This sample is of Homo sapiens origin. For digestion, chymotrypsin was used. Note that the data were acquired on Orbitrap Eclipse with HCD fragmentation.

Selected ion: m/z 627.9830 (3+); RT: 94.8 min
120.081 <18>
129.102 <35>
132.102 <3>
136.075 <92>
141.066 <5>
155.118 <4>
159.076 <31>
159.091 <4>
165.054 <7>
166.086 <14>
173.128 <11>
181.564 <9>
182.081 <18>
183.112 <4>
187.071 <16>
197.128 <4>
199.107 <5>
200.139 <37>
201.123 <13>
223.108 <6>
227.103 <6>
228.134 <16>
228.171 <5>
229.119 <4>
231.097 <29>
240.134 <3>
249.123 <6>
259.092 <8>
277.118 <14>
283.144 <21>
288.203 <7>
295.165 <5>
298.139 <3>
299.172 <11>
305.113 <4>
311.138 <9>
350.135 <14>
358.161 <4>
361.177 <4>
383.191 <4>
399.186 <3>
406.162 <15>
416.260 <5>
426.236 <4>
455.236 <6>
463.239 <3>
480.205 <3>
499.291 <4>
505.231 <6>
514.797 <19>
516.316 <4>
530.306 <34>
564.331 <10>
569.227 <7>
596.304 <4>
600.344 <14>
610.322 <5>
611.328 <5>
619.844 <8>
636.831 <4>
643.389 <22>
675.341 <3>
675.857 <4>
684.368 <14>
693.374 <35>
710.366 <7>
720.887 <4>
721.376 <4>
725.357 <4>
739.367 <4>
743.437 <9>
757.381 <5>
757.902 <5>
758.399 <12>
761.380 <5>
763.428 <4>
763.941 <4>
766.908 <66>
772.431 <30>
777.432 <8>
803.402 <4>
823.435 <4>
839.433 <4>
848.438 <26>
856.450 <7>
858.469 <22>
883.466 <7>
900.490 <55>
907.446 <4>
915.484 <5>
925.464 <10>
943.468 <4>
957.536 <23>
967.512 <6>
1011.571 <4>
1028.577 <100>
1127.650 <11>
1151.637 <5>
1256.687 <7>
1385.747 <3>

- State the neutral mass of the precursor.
  Subtract 1.00728 from the m/z and multiply the result by 3: 1880.927 Da.

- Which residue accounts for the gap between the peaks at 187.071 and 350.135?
  Measured gap 163.064 versus residue mass 163.063: a match to tyrosine (Y).

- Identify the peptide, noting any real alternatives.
  #1 DAYFEEVKQEINQRL (prob. 0.99)

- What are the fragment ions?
  120.081 immonium F, 132.102 y1, 136.075 immonium Y, 159.076 a2, 187.071 b2, 200.139 IN-CO internal, 201.123 EV-CO internal, 228.134 IN internal, 228.171 VK internal, 229.119 EV internal, 231.097 EE-CO internal, 249.123 FE-CO internal, 259.092 EE internal, 277.118 FE internal, 283.144 YF-CO internal, 288.203 y2, 311.138 YF internal, 350.135 b3, 358.161 EEV internal, 406.162 FEE internal, 416.260 y3, 499.291 KQEI internal, 505.231 FEEV internal, 514.797 y8 2+, 530.306 y4, 564.331 y9 2+, 569.227 YFEE internal, 619.844 y10-H2O 2+, 643.389 y5, 684.368 y11-H2O 2+, 693.374 y11 2+, 757.902 y12-H2O 2+, 758.399 y12-NH3 2+, 766.908 y12 2+, 772.431 y6, 839.433 y13-H2O 2+, 848.438 y13 2+, 883.466 y7-NH3, 900.490 y7, 1028.577 y8, 1127.650 y9, 1256.687 y10, 1385.747 y11